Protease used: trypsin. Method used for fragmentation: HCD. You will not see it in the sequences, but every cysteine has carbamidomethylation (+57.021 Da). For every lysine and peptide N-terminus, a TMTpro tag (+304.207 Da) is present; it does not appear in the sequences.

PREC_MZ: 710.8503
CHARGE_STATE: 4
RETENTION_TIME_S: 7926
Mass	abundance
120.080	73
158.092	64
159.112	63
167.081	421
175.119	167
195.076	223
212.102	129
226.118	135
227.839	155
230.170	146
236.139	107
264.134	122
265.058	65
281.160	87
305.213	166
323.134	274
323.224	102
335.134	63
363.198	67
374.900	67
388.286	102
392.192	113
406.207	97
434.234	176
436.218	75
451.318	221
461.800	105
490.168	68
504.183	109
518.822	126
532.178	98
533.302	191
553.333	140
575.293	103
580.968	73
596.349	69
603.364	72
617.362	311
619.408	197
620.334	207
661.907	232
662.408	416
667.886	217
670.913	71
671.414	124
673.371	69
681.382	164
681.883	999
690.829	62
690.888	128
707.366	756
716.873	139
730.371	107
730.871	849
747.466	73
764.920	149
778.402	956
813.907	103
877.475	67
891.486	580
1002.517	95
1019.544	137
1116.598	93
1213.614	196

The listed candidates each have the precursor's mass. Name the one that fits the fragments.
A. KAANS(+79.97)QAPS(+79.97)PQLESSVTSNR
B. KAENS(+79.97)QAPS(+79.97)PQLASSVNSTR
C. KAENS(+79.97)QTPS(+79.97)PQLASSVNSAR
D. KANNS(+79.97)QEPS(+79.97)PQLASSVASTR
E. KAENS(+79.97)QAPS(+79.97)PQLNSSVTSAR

Result: D, KANNS(+79.97)QEPS(+79.97)PQLASSVASTR.

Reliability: high, 99%
Peak annotations:
y1+	175.119
y3+	363.198
y4+	434.234
y5+	533.302
y6+	620.334
y7+	707.366
y8+	778.402
y9+	891.486
y10+	1019.544
y11+	1116.598
y13++	690.829
b3++	461.800
b4++	518.822
b7++	730.871
y1-NH3+	158.092
y10-NH3+	1002.517
b5-H3PO4++	553.333
b6-H3PO4++	617.362
b7-H3PO4++	681.883
b9-H3PO4++	813.907
internal PQ	226.118
internal PS(+79.97)	265.058
internal PS(+79.97)PQ	490.168
intact tag	305.213